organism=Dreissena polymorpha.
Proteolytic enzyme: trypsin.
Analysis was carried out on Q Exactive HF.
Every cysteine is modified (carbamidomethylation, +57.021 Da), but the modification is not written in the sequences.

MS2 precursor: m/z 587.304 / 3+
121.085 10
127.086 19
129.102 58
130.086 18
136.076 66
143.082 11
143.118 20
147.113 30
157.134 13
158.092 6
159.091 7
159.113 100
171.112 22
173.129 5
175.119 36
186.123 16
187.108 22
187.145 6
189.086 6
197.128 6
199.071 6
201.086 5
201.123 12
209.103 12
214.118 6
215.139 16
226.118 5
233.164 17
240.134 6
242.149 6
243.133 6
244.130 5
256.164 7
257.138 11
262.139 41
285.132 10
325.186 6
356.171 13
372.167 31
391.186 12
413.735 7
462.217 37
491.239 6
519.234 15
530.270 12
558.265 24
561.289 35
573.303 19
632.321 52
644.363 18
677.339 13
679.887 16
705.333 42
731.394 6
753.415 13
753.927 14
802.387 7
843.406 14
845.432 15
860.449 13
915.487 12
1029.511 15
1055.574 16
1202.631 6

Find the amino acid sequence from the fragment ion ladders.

At charge 3+, a precursor m/z of 587.304 gives a neutral mass of 1758.890 Da.

Starting from water plus a proton (19.018), the y series reads from the C-terminus:
y1 147.113: +128.095 = K
y2 262.139: +115.026 = D
y3 391.186: +129.047 = E
y4 462.217: +71.031 = A
y5 561.289: +99.072 = V
y6 632.321: +71.032 = A
y7 731.394: +99.073 = V
y8 845.432: +114.038 = N
y10 1055.574: +210.142 = a gap consistent with L/I + P
y11 1202.631: +147.057 = F
Subtract the last y ion from the whole peptide (MH+): 557.27 = a gap, left open

Start at 1.007 (a proton) and follow the b series from the N-terminus:
b2 187.108: +186.101 = a gap consistent with S + V
b? 558.265: +371.157 = a gap, left open
b? 705.333: +147.068 = F
b? 802.387: +97.054 = P
b? 915.487: +113.100 = L/I
b? 1029.511: +114.024 = N

These singly charged ions give only part of the sequence: {186.101}{371.157}FPLNVAVAEDK. Read L as L or I.

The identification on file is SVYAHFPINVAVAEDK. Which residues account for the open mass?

186.101 Da is SV, whose residues add up to 186.100.
371.157 Da is YAH, whose residues add up to 371.159.
Its calculated mass is 1758.894 Da, and the precursor gives 1758.890.

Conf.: 99%
Ion assignments: 159.113 (a2), 136.076 (immonium Y), 129.102 (y1-H2O), 632.321 (y6), 705.333 (b6), 262.139 (y2), 462.217 (y4), 561.289 (y5), 372.167 (internal-YAH), 147.113 (y1), 558.265 (b5), 187.108 (b2), 171.112 (internal-VA), 143.118 (internal-VA-CO), 130.086 (y1-NH3), 186.123 (internal-NV-CO), 1055.574 (y10), 519.234 (internal-YAHF), 1029.511 (b9), 845.432 (y8), 677.339 (a6), 356.171 (internal-AHF), 530.270 (a5), 915.487 (b8), 209.103 (internal-AH), 391.186 (y3), 257.138 (internal-HF-CO), 285.132 (internal-HF), 802.387 (b7), 731.394 (y7), 325.186 (internal-PIN), 214.118 (internal-NV), 242.149 (internal-AVA), 1202.631 (y11), 201.086 (internal-AE), 244.130 (y2-H2O)